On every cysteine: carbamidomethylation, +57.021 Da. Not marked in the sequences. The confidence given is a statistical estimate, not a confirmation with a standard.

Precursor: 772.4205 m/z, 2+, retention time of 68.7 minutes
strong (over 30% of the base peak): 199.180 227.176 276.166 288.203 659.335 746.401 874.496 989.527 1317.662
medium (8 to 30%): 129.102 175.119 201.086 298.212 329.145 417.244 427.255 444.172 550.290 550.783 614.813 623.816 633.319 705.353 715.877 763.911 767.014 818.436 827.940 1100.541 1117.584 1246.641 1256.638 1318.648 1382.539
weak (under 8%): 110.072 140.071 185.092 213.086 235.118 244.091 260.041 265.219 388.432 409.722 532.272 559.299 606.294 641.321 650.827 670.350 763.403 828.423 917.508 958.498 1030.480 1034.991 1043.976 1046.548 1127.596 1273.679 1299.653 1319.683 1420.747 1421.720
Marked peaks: y1 (175.119), y2 (288.203), y3 (417.244), y4 (532.272), y5 (633.319), y6 (746.401), y7 (874.496), y8 (989.527), y9 (1117.584), y9++ (559.299), y10++ (623.816), y11 (1317.662), y11++ (659.335), y12++ (715.877), b2 (227.176), b3 (298.212), b4 (427.255), b10 (1127.596), b11 (1256.638), y9-H2O++ (550.290), y9-NH3++ (550.783), y10-H2O++ (614.813), y11-H2O (1299.653), y11-NH3++ (650.827), a2 (199.180), prec-NH3++ (763.911), internal AE (201.086), internal QD (244.091), internal AEQ (329.145), internal AEQD (444.172)
Call: LIAEQDKLTDELR (99%)
Molecular formula: C66H114N18O24 | Precursor error: +0.7 ppm | Cleavages seen: 12 of 12 | Source protein: RNA helicase (BATR1942_21115, A0ABM5M4F1) | Taxon: Bacillus atrophaeus | Neutral mass: 1542.826 Da | Order taken from the database: none
Likely co-fragmented peptide: ETDDDSPHFQVEVIGEKDTR, 3+, precursor 773.02. Ions: y2 (276.166), y6 (705.353), y7 (818.436), y8 (917.508), y9 (1046.548), y11 (1273.679), y12 (1420.747)

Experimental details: The sample material stems from Bacillus atrophaeus ATCC 9372. Recorded for this sample: strain: ATCC 9372; material: spores; extract: SDS-PAGE single band, trypsin digest. Protein digestion was performed with trypsin. Instrument: Q Exactive HF.